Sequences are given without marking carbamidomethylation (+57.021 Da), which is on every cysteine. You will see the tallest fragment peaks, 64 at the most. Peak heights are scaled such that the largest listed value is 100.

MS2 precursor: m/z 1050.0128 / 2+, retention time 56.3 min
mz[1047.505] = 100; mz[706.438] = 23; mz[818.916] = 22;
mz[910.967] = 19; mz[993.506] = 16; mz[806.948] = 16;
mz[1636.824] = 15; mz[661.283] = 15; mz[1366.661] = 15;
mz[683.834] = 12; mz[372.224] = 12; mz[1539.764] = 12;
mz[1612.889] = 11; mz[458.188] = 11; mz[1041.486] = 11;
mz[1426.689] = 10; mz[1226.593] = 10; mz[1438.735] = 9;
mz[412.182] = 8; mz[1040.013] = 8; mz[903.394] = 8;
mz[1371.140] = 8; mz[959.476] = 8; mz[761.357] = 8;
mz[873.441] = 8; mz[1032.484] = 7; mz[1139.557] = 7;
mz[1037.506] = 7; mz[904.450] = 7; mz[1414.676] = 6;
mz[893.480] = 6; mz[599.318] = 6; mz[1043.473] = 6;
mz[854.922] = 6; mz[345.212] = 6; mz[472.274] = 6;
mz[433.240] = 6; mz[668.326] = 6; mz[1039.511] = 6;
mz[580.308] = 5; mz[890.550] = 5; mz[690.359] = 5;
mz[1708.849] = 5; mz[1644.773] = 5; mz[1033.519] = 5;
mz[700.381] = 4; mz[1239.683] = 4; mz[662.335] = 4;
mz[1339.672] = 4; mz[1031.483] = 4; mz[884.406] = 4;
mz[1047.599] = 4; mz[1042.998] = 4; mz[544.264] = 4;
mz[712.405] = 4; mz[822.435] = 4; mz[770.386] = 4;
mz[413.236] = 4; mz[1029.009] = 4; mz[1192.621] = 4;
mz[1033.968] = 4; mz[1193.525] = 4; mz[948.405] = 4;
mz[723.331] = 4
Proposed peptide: YDPEGVVLSYQSVEADSIK [fairly confident, 90%]
Modified residues: none; Elemental formula: C93H143N21O34; Calculated monoisotopic mass: 2098.0106 Da; Backbone bonds with an ion: 6 of 18; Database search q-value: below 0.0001
Interpreted peaks:
910.967	y17²⁺
661.283	b6
1226.593	y11
1438.735	y13
959.476	y9-NH3
873.441	b8
1139.557	y10
662.335	y6
1339.672	y12

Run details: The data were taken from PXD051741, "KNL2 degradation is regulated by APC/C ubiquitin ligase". The sample is from Arabidopsis thaliana. Sample conditions: extract: IgG bead affinity purification, in-gel tryptic digest. Enzyme: trypsin. Acquisition was done on maXis.